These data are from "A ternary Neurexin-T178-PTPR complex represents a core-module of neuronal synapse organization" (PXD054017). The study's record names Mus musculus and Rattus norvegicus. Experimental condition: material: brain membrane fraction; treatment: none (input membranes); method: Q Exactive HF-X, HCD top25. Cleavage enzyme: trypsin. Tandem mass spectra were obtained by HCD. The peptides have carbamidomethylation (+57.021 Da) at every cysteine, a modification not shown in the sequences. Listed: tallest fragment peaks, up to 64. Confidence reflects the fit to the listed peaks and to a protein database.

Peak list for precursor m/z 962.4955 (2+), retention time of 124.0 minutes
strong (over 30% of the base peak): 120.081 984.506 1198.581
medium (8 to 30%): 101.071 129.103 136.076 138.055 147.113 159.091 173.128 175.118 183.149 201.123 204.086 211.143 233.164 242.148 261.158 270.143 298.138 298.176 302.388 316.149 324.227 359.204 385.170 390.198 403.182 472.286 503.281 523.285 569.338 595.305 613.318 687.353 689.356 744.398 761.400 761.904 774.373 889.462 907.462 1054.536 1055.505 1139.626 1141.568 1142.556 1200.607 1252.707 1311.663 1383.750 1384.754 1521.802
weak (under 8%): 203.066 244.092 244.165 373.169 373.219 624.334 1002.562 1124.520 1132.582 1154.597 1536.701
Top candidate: DSLSPLIGSFYGSQLPSR, 99%
PTMs: none
Elemental formula: C86H134N22O28
Theoretical neutral mass: 1922.9738 Da
Explained intensity: 60%
Backbone bonds with an ion: 12 of 17
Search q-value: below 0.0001
Fragment ions: 175.118 (y(1)); 359.204 (y(3)); 472.286 (y(4)); 744.398 (y(7)); 907.462 (y(8)); 1054.536 (y(9)); 1141.568 (y(10)); 1198.581 (y(11)); 1311.663 (y(12)); 1521.802 (y(14)); 761.400 (y(14)(2+)); 203.066 (b(2)); 316.149 (b(3)); 403.182 (b(4)); 613.318 (b(6)); 298.138 (b(3)-H2O); 385.170 (b(4)-H2O); 595.305 (b(6)-H2O); 173.128 (SL-CO internal); 183.149 (PL-CO internal); 201.123 (SL internal); 211.143 (PL internal); 242.148 (QL internal); 298.176 (LSP internal); 324.227 (PLI internal); 101.071 (imm. Q); 120.081 (imm. F); 136.076 (imm. Y); 761.904 (y(14)(2+) isotope); 1142.556 (y(10) isotope)